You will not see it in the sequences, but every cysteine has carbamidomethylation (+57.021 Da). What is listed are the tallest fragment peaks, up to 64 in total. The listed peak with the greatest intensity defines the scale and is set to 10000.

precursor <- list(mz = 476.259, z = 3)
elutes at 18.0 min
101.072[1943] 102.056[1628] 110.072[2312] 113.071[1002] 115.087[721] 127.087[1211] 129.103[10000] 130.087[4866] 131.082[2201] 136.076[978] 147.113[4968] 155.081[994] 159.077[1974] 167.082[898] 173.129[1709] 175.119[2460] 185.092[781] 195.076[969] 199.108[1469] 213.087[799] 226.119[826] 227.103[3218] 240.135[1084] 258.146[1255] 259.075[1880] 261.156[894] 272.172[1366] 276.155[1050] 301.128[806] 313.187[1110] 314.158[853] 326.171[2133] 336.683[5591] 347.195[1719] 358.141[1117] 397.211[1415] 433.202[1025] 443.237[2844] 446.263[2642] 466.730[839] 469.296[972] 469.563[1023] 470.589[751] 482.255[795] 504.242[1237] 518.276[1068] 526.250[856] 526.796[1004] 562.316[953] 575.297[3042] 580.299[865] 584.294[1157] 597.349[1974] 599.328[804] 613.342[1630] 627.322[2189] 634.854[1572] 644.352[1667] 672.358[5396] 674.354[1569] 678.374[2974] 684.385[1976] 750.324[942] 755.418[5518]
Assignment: ASQRPSKPEVAEK - 99%
Modified residues: none
Chemical formula: C60H103N19O21
Calculated monoisotopic mass: 1425.7576 Da
Matched intensity: 63%
Backbone bonds with an ion: 9 of 12
Species: Mus musculus
Precursor neutral mass: 1425.755 Da
Specificity: one end was not made by the enzyme
Interpreted peaks:
y(1)-H2O+	129.103
y(6)++	336.683
b(7)+	755.418
y(6)+	672.358
y(1)+	147.113
y(1)-NH3+	130.087
internal-PE	227.103
y(12)++	678.374
b(4)+	443.237
y(4)+	446.263
a(2)+	131.082
b(6)+	627.322
internal-PEV	326.171
b(2)+	159.077
imm(Q)	101.072
y(3)+	347.195
imm(E)	102.056
y(11)++	634.854
internal-PE-CO	199.108
internal-PEVA	397.211
y(2)-H2O+	258.146
internal-PSK	313.187
y(2)+	276.155
y(10)-NH3++	562.316
internal-PS-H2O	167.082
internal-PEVAE	526.250
a(6)+	599.328
b(9)-H2O++	482.255
internal-PS	185.092
precursor-NH3+++	470.589

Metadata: Sample species: Mus musculus. Sample details: material: whole brain; genotype: wild type (Grb2 fl/fl control). Cleavage enzyme: trypsin. Fragmentation was carried out by HCD, with Q Exactive Plus as the instrument.